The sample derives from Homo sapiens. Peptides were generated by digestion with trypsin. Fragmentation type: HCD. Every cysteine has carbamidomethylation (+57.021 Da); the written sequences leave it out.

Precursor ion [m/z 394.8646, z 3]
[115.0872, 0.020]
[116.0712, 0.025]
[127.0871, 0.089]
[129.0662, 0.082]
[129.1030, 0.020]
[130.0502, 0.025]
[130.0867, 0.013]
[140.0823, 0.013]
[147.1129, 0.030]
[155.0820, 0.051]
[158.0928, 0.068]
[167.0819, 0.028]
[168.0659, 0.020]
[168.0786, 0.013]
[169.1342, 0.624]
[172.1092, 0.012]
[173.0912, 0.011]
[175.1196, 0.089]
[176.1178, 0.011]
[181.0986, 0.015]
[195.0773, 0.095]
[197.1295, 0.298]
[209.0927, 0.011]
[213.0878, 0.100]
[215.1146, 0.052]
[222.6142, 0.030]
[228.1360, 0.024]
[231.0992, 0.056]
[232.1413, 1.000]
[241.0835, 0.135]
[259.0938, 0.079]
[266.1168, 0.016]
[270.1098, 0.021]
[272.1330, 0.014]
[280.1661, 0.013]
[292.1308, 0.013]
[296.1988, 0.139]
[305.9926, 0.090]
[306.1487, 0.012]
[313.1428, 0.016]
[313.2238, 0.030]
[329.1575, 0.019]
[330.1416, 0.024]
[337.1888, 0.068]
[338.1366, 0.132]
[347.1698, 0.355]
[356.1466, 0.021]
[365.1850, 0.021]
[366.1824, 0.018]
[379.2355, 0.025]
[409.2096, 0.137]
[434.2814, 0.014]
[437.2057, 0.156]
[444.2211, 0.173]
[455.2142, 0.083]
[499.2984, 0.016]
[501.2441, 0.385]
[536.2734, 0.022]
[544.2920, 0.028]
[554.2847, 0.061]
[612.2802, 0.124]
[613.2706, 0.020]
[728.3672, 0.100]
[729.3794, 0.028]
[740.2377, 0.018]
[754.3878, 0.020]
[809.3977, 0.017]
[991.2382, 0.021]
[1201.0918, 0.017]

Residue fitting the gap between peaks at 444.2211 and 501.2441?
With a residue mass of 57.0215, glycine (G) matches the gap of 57.0230.

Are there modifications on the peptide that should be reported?
The answer is no.

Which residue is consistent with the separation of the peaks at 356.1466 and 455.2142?
The peaks are 99.0676 apart, matching valine (V) with residue mass 99.0684.

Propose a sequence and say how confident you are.
EEPVVQGPDGR (confidence 0.99)

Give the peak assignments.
[(127.0871, "internal GP-CO"), (155.0820, "internal GP"), (158.0928, "y1-NH3"), (169.1342, "internal PV-CO"), (175.1196, "y1"), (197.1295, "internal PV"), (213.0878, "internal PD"), (215.1146, "y2-NH3"), (222.6142, "y4(2+)"), (228.1360, "internal VQ"), (231.0992, "a2"), (232.1413, "y2"), (241.0835, "b2-H2O"), (259.0938, "b2"), (270.1098, "internal GPD"), (296.1988, "internal PVV"), (306.1487, "y6-H2O(2+)"), (329.1575, "y3-H2O"), (330.1416, "y3-NH3"), (338.1366, "b3-H2O"), (347.1698, "y3"), (356.1466, "b3"), (437.2057, "b4-H2O"), (444.2211, "y4"), (455.2142, "b4"), (501.2441, "y5"), (536.2734, "b5-H2O"), (554.2847, "b5"), (612.2802, "y6-NH3"), (728.3672, "y7")]

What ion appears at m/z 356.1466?
m/z 356.1466 is labelled b3, which refers to the first 3 residues (EEP), charge 1+.